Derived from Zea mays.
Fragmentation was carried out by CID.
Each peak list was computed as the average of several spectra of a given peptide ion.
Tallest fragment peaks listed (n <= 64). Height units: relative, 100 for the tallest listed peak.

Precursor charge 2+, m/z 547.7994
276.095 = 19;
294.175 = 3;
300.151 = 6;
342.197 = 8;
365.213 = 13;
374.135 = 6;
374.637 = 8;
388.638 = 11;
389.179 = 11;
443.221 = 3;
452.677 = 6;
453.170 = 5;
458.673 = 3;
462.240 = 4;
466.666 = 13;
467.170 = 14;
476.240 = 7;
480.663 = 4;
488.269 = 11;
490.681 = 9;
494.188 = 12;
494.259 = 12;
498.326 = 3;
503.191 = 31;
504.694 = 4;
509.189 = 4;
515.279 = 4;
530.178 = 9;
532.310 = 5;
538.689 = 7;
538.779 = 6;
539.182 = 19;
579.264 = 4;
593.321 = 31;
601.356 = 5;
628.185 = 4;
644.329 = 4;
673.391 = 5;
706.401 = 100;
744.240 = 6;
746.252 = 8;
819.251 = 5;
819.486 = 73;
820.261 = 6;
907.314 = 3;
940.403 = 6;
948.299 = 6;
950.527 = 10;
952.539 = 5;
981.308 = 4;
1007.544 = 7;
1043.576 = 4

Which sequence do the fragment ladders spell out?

Taking the precursor at m/z 547.7994 with its charge of 2+, we get a neutral mass of 1093.584 Da.

y series, C-terminal end first, starting from the mass of water plus a proton (19.018):
y2 294.175: +275.157 = possibly F + K
y3 365.213: +71.038 = A
y4 494.259: +129.046 = E
y5 593.321: +99.062 = V
y6 706.401: +113.080 = L/I
y7 819.486: +113.085 = L/I
y8 950.527: +131.041 = M
y9 1007.544: +57.017 = G
Taking the last y ion from MH+ leaves 87.05 = S

For the b series, read from the N-terminus and start from a proton (1.007):
b(n) 276.095: +275.088 = possibly M(+15.99) + Q
b(n) 389.179: +113.084 = L/I

These singly charged ions give only part of the sequence: SGMLLVEA[275.157]. Each L may be isoleucine.

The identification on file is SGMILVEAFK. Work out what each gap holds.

FK weighs 275.163, for the gap of 275.157.
Its calculated mass is 1093.584 Da, and the precursor gives 1093.584.

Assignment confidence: near certain, 99%
Peak labels: 706.401 [y6], 819.486 [y7], 593.321 [y5], 276.095 [b3], 365.213 [y3], 494.259 [y4], 389.179 [b4], 950.527 [y8], 342.197 [int. LVE], 476.240 [y4-18], 1007.544 [y9], 300.151 [int. VEA], 538.779 [parent-18^2], 294.175 [y2]